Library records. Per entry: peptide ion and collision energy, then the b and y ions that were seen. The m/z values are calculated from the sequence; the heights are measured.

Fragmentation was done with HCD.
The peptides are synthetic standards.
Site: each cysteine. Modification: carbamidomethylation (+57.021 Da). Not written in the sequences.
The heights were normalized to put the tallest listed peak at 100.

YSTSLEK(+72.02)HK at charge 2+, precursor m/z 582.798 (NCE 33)
BEGIN PEAKS
mz:147.113; rel:20; ann:y1
mz:251.103; rel:37; ann:b2
mz:284.172; rel:40; ann:y2
mz:363.711; rel:9; ann:y5²⁺
mz:407.227; rel:18; ann:y6²⁺
mz:439.182; rel:2; ann:b4
mz:457.751; rel:45; ann:y7²⁺
mz:484.288; rel:36; ann:y3
mz:501.267; rel:37; ann:y8²⁺
mz:613.330; rel:47; ann:y4
mz:726.414; rel:48; ann:y5
mz:813.446; rel:85; ann:y6
mz:914.494; rel:100; ann:y7
mz:1001.526; rel:67; ann:y8
mz:1018.484; rel:2; ann:b8
END PEAKS

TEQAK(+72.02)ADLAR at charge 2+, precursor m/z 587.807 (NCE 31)
BEGIN PEAKS
mz:175.119; rel:41; ann:y1
mz:231.098; rel:55; ann:b2
mz:246.156; rel:18; ann:y2
mz:273.156; rel:2; ann:y5²⁺
mz:359.156; rel:21; ann:b3
mz:359.240; rel:31; ann:y3
mz:373.214; rel:12; ann:y6²⁺
mz:408.732; rel:3; ann:y7²⁺
mz:430.193; rel:14; ann:b4
mz:465.232; rel:1; ann:b8²⁺
mz:472.762; rel:7; ann:y8²⁺
mz:474.267; rel:30; ann:y4
mz:500.751; rel:1; ann:b9²⁺
mz:545.304; rel:100; ann:y5
mz:630.309; rel:3; ann:b5
mz:701.346; rel:1; ann:b6
mz:745.420; rel:52; ann:y6
mz:816.373; rel:1; ann:b7
mz:816.457; rel:74; ann:y7
mz:944.516; rel:53; ann:y8
mz:1073.559; rel:2; ann:y9
END PEAKS

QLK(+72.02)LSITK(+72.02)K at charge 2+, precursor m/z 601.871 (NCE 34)
BEGIN PEAKS
mz:147.113; rel:33; ann:y1
mz:242.150; rel:15; ann:b2
mz:347.229; rel:49; ann:y2
mz:442.266; rel:21; ann:b3
mz:448.277; rel:50; ann:y3
mz:481.300; rel:5; ann:y7²⁺
mz:561.361; rel:20; ann:y4
mz:648.393; rel:100; ann:y5
mz:761.477; rel:85; ann:y6
mz:856.514; rel:3; ann:b7
mz:961.593; rel:49; ann:y7
mz:1056.630; rel:3; ann:b8
mz:1074.677; rel:4; ann:y8
END PEAKS

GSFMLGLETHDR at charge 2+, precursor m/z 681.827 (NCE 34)
BEGIN PEAKS
mz:145.061; rel:2; ann:b2
mz:175.119; rel:23; ann:y1
mz:290.146; rel:4; ann:y2
mz:292.129; rel:28; ann:b3
mz:414.204; rel:6; ann:y7²⁺
mz:423.170; rel:5; ann:b4
mz:427.205; rel:5; ann:y3
mz:470.746; rel:5; ann:y8²⁺
mz:528.253; rel:15; ann:y4
mz:536.254; rel:3; ann:b5
mz:536.266; rel:3; ann:y9²⁺
mz:657.295; rel:19; ann:y5
mz:770.379; rel:13; ann:y6
mz:827.401; rel:100; ann:y7
mz:940.485; rel:55; ann:y8
mz:1071.525; rel:20; ann:y9
mz:1218.594; rel:2; ann:y10
END PEAKS

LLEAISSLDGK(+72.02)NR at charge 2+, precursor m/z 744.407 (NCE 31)
BEGIN PEAKS
mz:175.119; rel:12; ann:y1
mz:227.175; rel:56; ann:b2
mz:289.162; rel:19; ann:y2
mz:356.218; rel:29; ann:b3
mz:427.255; rel:42; ann:b4
mz:474.741; rel:1; ann:y8²⁺
mz:489.278; rel:2; ann:y3
mz:531.283; rel:3; ann:y9²⁺
mz:540.339; rel:3; ann:b5
mz:546.299; rel:37; ann:y4
mz:627.371; rel:1; ann:b6
mz:661.326; rel:28; ann:y5
mz:687.865; rel:1; ann:y12²⁺
mz:714.403; rel:2; ann:b7
mz:774.410; rel:12; ann:y6
mz:827.487; rel:1; ann:b8
mz:861.442; rel:29; ann:y7
mz:948.474; rel:100; ann:y8
mz:999.536; rel:1; ann:b10
mz:1061.559; rel:30; ann:y9
mz:1132.596; rel:25; ann:y10
mz:1261.638; rel:22; ann:y11
mz:1374.722; rel:1; ann:y12
END PEAKS